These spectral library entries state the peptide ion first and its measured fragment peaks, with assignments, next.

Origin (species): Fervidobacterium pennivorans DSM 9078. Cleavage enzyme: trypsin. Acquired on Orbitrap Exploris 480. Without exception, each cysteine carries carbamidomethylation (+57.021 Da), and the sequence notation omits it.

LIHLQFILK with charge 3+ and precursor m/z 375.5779
120.081  853 imm(F)
128.070  253
129.102  947 y1-H2O
130.086  426 y1-NH3
136.074  231
147.113  760 y1
166.061  329
175.119  174
178.441  134
188.906  139
199.180  201 a2
219.112  295
223.153  144
226.539  1000
226.572  492
233.166  181
234.123  230
235.108  423
251.151  579
260.197  572 y2
261.160  164
276.134  381
321.987  134
326.305  136
357.067  204
364.233  505 b3
449.779  471 y7++
497.804  151 y8-NH3++
526.281  198
605.374  172 b5
639.356  282
753.443  207
761.487  333 y6
Confidence: 99%

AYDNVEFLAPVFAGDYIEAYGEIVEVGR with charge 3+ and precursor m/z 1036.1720
120.081  269 imm(F)
136.076  705 imm(Y)
169.133  196 internal-PV-CO
175.119  112 y1
197.128  191 internal-PV
226.543  347
226.574  102
232.141  431 y2
243.133  91 internal-IE
331.208  264 y3
344.198  141 internal-PVF
391.157  114
415.235  113 internal-APVF
460.252  311 y4
559.320  285 y5
563.244  160 b5
587.283  255 internal-PVFAGD
658.320  139
672.406  242 y6
750.345  140
801.449  204 y7
839.360  96 b7
858.468  1000 y8
860.449  132
863.427  109
934.447  107
935.419  119 b8-NH3
952.441  188 b8
992.470  142
1006.457  160 b9-NH3
1021.530  756 y9
1023.488  375 b9
1063.515  151
1092.569  567 y10
1203.596  102 y11-H2O
1221.611  925 y11
1334.695  286 y12
1497.754  209 y13
1498.755  209 y13 M+1
1669.816  186 y15
Confidence: 99%

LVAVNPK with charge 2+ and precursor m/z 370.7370
120.081  245
129.055  635
129.066  57
129.102  388 y1-H2O
130.086  90 y1-NH3
136.076  123
143.081  169
147.065  224
147.113  174 y1
157.097  96
161.092  186
171.077  97
173.129  59
175.119  301
178.053  100
185.165  240 a2
189.087  85
197.128  241
226.155  61 y2-H2O
226.553  241
244.166  583 y2
257.161  56
262.632  47
267.000  62
274.187  51
285.010  1000
314.665  75
353.216  54
355.070  715
358.207  77 y3
421.255  170
515.281  79
528.314  194 y5
531.271  101
532.281  60
533.291  79
550.299  165
551.302  304
627.380  79 y6
652.347  48
Confidence: 99%